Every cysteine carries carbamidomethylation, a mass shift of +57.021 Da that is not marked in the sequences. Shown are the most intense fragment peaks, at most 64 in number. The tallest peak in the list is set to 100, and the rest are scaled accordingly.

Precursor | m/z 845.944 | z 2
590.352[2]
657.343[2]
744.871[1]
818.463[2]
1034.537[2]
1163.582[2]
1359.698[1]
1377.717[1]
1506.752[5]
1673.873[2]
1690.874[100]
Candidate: AIEK[hydroxyisobutyryl]ETDLDSLKDK
Certainty: 40%
Measured neutral mass: 1689.873 Da
Peak labels: y5 = 590.352; y7 = 818.463; y9 = 1034.537; y10 = 1163.582; y11 = 1377.717; y12 = 1506.752; b5 = 657.343; y11-H2O = 1359.698; y12-H2O²⁺ = 744.871; parent = 1690.874

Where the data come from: The sample derives from Mus musculus. Sample details: material: kidney. Proteins were subjected to digestion with trypsin. The instrument was timsTOF Pro. Processing: isotope clusters collapsed and converted to charge 1; other peaks left as measured.